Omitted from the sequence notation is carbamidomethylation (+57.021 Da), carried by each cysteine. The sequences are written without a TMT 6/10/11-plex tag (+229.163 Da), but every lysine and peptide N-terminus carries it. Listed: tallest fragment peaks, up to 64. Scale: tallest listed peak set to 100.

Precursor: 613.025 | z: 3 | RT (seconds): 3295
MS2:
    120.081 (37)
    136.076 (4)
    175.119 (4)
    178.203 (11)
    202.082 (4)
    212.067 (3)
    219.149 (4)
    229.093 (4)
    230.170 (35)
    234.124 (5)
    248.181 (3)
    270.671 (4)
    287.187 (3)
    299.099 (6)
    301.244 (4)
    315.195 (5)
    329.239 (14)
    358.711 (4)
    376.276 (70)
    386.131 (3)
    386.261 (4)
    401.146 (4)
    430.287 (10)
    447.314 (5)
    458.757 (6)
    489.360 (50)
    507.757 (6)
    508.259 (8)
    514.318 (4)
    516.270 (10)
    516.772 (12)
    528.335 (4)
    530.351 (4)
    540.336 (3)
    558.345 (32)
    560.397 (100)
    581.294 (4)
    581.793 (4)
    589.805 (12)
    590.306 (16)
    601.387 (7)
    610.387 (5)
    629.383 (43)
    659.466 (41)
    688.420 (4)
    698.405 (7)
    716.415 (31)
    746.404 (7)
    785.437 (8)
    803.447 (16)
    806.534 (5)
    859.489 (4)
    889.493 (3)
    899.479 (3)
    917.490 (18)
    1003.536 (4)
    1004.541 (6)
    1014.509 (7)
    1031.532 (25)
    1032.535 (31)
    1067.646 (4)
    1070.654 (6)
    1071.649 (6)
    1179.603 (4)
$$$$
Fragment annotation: {"376.276": "y1", "489.360": "y2", "560.397": "y3", "659.466": "y4", "806.534": "y5", "329.239": "b1", "430.287": "b2", "558.345": "b3", "629.383": "b4", "716.415": "b5", "803.447": "b6", "917.490": "b7", "1031.532": "b8", "746.404": "y12-NH3(2+)", "540.336": "b3-H2O", "698.405": "b5-H2O", "785.437": "b6-H2O", "899.479": "b7-H2O", "1014.509": "b8-NH3", "301.244": "a1", "530.351": "a3", "601.387": "a4", "688.420": "a5", "889.493": "a7", "1003.536": "a8", "202.082": "SN internal", "229.093": "NN internal", "120.081": "imm F", "230.170": "whole tag", "1032.535": "b8 13C"}
Rank 1: VTQASSNNFVAIK - 99%
Modifications: only the fixed ones | Chemical formula: C76[13C]8H139N19[15N]2O24 | Monoisotopic mass: 1836.0511 Da | Explained intensity: 77% | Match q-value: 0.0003 | Source protein: UBX domain-containing protein 4 (Ubxn4, Q8VCH8) | Position in protein: 45-57 | Stretches of unproven order: none

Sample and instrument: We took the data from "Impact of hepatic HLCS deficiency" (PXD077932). Species sampled: Mus musculus. Recorded for this sample: run type: fraction series; material: liver; genotype: Hlcs floxed; time: 24 h fasted; tmt mix: eGFP-injected control and iCre-injected Hlcs liver knockout; fraction: 9. Enzymatic digestion was performed using trypsin. Acquisition: HCD on Orbitrap Fusion Lumos.